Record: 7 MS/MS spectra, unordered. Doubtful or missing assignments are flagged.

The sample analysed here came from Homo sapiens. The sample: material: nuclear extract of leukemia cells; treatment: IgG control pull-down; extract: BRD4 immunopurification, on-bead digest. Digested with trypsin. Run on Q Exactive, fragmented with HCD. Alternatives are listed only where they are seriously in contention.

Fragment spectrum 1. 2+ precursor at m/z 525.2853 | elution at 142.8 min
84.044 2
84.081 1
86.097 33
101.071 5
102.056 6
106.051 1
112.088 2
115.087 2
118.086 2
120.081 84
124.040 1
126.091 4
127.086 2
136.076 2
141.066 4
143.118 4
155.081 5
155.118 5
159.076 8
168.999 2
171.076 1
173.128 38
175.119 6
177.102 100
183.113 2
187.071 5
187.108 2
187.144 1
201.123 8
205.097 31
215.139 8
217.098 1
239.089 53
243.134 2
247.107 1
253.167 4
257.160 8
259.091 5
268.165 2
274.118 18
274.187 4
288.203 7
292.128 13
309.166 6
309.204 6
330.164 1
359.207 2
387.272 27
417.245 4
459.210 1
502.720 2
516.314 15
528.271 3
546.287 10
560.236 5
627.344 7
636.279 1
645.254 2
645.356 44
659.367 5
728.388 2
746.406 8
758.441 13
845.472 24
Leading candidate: GFSLEELRV
Certainty: almost certain, 99%
Neutral mass: 1048.556 Da
Peptide ends: one end was not made by the enzyme
Explained peaks: 84.04 (imm(E-H2O)), 86.10 (imm(L/I)), 102.06 (imm(E)), 112.09 (imm(R-NH3)), 118.09 (y1), 120.08 (imm(F)), 173.13 (int SL-CO), 177.10 (a2), 183.11 (int SL-H2O), 201.12 (int SL), 205.10 (b2), 215.14 (int LE-CO), 243.13 (int LE), 257.16 (y2-NH3), 259.09 (int EE), 274.12 (b3-H2O), 274.19 (y2), 292.13 (b3), 330.16 (int SLE), 387.27 (y3), 459.21 (int SLEE), 516.31 (y4), 627.34 (y5-H2O), 645.36 (y5), 758.44 (y6), 845.47 (y7)

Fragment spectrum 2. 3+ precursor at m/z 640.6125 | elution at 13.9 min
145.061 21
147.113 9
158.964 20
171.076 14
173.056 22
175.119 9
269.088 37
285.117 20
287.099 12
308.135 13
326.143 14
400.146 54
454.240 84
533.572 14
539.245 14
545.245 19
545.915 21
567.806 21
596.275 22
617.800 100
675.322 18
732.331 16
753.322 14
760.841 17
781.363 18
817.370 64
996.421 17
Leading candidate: DGNP(ox)GNDGPP(ox)GRDGQP(ox)GHK
Certainty: less likely, 35%
Neutral mass: 1918.816 Da
Explained peaks: 145.06 (a2), 147.11 (y1), 171.08 (int P(ox)G), 173.06 (b2), 269.09 (b3-H2O), 285.12 (int GNP(ox)), 287.10 (b3), 308.14 (int P(ox)GH), 400.15 (b4), 454.24 (y4), 545.25 (y16+++), 596.28 (int PP(ox)GRDG), 617.80 (y12++), 732.33 (y14++), 760.84 (y15++), 817.37 (y16++)

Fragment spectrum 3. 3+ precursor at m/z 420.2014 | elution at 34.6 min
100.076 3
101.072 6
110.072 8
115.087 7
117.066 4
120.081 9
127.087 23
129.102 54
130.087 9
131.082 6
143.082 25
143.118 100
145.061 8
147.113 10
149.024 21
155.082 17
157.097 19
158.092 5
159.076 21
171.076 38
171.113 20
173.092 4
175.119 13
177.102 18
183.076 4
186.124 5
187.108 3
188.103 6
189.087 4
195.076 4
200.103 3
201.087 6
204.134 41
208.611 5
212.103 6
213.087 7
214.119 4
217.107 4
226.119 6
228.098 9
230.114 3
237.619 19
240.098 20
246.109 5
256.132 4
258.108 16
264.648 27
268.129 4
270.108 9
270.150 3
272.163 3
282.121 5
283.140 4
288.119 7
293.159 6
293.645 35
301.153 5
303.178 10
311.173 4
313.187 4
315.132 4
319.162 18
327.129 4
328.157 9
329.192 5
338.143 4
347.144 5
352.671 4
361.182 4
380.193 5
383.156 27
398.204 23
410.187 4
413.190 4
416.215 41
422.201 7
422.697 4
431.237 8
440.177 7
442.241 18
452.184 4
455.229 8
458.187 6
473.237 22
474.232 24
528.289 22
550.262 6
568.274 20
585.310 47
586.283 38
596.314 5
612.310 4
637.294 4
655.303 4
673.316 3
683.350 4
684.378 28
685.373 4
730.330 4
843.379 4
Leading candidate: GLTGSP(ox)GSP(ox)GPDGK
Certainty: highly likely, 90%
Neutral mass: 1257.582 Da
Explained peaks: 129.10 (y1-H2O), 130.09 (y1-NH3), 143.12 (a2), 147.11 (y1), 171.11 (b2), 186.12 (y2-H2O), 187.11 (y2-NH3), 204.13 (y2), 208.61 (y4++), 228.10 (int TGS-H2O), 240.10 (int GSP(ox)-H2O), 246.11 (int TGS), 258.11 (int GSP(ox)), 268.13 (int P(ox)GP), 270.11 (int GPD), 272.16 (b3), 293.65 (y6++), 301.15 (y3-H2O), 311.17 (b4-H2O), 315.13 (int GSP(ox)G), 319.16 (y3), 327.13 (int GPDG), 328.16 (y7-H2O++), 383.16 (int P(ox)GPD), 398.20 (b5-H2O), 413.19 (y9-H2O++), 416.22 (b5), 422.20 (y9++), 440.18 (int P(ox)GPDG), 455.23 (y5-H2O), 473.24 (y5), 568.27 (b7-H2O), 586.28 (b7), 655.30 (b8-H2O), 673.32 (b8), 730.33 (y8), 843.38 (b10)

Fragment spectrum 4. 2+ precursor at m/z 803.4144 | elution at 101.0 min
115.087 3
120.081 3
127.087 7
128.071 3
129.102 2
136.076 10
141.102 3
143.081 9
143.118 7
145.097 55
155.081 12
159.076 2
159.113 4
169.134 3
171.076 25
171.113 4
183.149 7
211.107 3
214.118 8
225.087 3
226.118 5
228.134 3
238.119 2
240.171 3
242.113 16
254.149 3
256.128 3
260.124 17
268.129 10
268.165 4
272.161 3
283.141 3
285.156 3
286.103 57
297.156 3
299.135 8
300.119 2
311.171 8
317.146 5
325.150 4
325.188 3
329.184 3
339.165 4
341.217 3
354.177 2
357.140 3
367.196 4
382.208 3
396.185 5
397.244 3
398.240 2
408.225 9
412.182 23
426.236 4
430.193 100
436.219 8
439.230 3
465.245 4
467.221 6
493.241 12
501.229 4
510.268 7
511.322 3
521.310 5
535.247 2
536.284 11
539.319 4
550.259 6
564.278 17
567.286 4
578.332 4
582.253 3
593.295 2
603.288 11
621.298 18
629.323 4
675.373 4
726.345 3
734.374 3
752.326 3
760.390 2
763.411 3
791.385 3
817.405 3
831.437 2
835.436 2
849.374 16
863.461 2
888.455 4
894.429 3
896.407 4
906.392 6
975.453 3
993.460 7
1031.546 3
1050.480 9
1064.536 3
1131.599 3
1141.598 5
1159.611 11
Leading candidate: GLTGPIGPP(ox)GPAGANGEK
Certainty: about even, 40%
Neutral mass: 1604.814 Da
Explained peaks: 129.10 (y1-H2O), 143.12 (a2), 171.11 (b2), 226.12 (int GPA), 238.12 (int TGP-H2O), 254.15 (b3-H2O), 256.13 (int TGP), 268.13 (int GPP(ox)), 268.17 (int GPI), 272.16 (b3), 283.14 (int GPAG), 297.16 (int PAGA), 311.17 (b4-H2O), 325.15 (int GPP(ox)G), 325.19 (int GPIG), 329.18 (b4), 339.17 (int P(ox)GPA), 396.19 (int P(ox)GPAG), 398.24 (a5), 408.23 (b5-H2O), 426.24 (b5), 430.19 (y4-NH3), 436.22 (int PP(ox)GPA), 467.22 (int P(ox)GPAGA), 493.24 (int PP(ox)GPAG), 501.23 (y5-NH3), 511.32 (a6), 521.31 (b6-H2O), 539.32 (b6), 578.33 (b7-H2O), 726.35 (y8-NH3), 863.46 (b10), 896.41 (y10-NH3), 993.46 (y11-NH3), 1031.55 (b12), 1050.48 (y12-NH3), 1141.60 (b14-H2O), 1159.61 (b14)

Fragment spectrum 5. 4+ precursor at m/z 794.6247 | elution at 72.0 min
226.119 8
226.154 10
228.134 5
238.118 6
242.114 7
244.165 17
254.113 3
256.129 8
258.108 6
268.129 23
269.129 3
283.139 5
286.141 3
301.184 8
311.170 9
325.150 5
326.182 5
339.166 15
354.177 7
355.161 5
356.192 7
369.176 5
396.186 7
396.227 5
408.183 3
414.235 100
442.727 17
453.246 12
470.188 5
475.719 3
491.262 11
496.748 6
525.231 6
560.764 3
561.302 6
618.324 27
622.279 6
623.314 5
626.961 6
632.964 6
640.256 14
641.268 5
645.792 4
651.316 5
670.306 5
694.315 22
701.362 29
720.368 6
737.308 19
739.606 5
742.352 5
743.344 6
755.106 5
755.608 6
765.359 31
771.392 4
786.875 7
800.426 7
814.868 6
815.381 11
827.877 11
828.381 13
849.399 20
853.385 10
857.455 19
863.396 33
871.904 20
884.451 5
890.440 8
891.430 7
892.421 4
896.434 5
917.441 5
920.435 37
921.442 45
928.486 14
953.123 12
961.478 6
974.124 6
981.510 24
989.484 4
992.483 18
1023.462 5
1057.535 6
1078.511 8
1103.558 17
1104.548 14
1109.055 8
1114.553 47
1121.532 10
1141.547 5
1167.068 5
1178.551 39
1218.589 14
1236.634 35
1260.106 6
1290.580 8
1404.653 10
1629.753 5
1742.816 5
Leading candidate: unidentified
Neutral mass: 3174.470 Da

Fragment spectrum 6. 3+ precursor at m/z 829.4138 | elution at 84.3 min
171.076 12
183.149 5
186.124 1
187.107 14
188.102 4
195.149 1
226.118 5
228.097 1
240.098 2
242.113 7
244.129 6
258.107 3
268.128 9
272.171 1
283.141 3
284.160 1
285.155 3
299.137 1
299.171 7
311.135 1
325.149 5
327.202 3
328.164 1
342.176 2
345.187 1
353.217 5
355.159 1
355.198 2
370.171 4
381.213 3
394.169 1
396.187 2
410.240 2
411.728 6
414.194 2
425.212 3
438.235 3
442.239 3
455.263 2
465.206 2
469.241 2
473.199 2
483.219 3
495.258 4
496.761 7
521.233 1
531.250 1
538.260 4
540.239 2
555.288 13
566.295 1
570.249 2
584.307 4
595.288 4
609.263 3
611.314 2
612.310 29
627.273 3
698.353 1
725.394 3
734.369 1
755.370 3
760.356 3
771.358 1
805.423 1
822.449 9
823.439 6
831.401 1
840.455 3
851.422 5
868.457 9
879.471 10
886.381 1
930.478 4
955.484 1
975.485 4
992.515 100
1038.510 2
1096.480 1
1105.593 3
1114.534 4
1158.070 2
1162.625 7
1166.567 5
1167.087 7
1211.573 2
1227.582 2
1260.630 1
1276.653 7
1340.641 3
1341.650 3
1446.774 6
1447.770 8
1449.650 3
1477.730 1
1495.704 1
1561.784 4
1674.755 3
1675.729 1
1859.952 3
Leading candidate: no confident match
Neutral mass: 2485.220 Da

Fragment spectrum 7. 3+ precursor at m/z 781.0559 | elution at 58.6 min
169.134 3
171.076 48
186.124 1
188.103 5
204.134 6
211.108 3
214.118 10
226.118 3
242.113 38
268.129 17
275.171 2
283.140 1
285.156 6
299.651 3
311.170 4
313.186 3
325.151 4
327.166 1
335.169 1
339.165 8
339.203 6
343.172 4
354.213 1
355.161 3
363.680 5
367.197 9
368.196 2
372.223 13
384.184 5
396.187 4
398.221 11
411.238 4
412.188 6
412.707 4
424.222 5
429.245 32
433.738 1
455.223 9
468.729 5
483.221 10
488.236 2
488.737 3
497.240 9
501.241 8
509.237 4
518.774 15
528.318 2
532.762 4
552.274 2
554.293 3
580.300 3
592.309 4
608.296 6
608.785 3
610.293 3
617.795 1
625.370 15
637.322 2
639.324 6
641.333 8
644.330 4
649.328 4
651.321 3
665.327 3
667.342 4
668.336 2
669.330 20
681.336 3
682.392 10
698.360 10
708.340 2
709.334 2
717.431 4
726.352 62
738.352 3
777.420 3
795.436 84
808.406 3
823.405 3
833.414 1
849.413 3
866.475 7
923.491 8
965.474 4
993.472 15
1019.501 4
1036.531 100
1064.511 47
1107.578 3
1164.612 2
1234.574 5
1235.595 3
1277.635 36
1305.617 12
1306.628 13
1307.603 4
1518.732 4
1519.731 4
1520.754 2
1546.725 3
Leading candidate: no confident match
Neutral mass: 2340.146 Da